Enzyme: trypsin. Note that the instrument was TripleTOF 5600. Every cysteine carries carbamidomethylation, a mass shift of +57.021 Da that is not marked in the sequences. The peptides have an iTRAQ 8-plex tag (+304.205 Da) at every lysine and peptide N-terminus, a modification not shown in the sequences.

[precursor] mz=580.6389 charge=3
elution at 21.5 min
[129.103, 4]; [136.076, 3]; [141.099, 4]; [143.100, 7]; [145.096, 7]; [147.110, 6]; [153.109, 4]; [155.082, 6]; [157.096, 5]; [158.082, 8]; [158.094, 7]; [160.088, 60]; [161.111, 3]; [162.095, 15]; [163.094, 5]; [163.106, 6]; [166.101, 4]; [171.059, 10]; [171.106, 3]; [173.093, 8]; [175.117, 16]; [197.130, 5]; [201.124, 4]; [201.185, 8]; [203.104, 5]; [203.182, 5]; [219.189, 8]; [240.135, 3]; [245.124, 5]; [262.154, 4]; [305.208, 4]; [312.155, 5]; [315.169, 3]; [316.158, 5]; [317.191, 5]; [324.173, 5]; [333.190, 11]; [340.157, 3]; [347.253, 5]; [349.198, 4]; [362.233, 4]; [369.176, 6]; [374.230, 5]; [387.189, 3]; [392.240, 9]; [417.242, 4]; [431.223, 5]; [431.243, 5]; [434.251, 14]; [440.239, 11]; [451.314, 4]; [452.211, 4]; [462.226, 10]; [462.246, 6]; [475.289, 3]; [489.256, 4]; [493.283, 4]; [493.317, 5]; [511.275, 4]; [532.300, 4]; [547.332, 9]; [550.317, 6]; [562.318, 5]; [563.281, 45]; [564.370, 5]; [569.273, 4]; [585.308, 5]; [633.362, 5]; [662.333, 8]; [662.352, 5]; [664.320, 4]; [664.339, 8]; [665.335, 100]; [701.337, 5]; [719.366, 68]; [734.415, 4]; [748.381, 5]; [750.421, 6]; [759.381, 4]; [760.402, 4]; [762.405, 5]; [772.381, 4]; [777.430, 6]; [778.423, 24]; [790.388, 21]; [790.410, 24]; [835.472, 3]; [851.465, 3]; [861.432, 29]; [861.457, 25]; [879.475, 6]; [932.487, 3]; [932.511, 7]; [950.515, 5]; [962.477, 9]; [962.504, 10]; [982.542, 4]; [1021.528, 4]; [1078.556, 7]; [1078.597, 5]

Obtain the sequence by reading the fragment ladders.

Precursor m/z = 580.6389, charge = 3+, neutral mass = 1738.895 Da.

From a start of water plus a proton (19.018), the y ions read from the C-terminal end:
y1 175.117: +156.099 = R
y2 262.154: +87.037 = S
y3 333.190: +71.036 = A
y4 462.226: +129.036 = E
y5 563.281: +101.055 = T
y6 662.352: +99.071 = V
y7 719.366: +57.014 = G
y8 790.410: +71.044 = A
y9 861.432: +71.022 = A
y10 962.477: +101.045 = T
Remaining mass between the last y ion and MH+: 777.43 = an unresolved gap

Start at 1.007 (a proton) and follow the b series from the N-terminus:
b1 392.240: +391.233 = S with the terminal +304.21
b2 493.283: +101.043 = T
b3 550.317: +57.034 = G
b4 665.335: +115.018 = D
b5 778.423: +113.088 = L/I
b6 879.475: +101.052 = T
b7 950.515: +71.040 = A
b(n) 1078.556: +128.041 = perhaps Q, or A + G (order unknown)

The matched peptide reads STGDITAAGVTEASR and has a calculated mass of 1738.900 Da. These steps cannot tell L from I.

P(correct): 0.99
Peak identities: {"b4": 665.335, "y7": 719.366, "y5": 563.281, "y9": 861.432, "b6-H2O": 861.457, "y8": 790.410, "b5": 778.423, "y1": 175.117, "y3": 333.190, "y4": 462.226, "b1": 392.240, "y10": 962.477, "int(TA)": 173.093, "y1-NH3": 158.094, "int(TA-CO)": 145.096, "b9": 1078.556, "b7-H2O": 932.511, "b3": 550.317, "b6": 879.475, "int(TA-H2O)": 155.082, "y9²⁺": 431.223, "b7": 950.515, "y6": 662.352, "int(GV)": 157.096, "y3-NH3": 316.158, "y2-NH3": 245.124, "b2": 493.283, "int(GV-CO)": 129.103, "b3-H2O": 532.300, "y8-H2O": 772.381, "int(VT)": 201.124, "b8": 1021.528, "y2": 262.154, "b5-H2O": 760.402, "y8-NH3²⁺": 387.189, "b2-H2O": 475.289}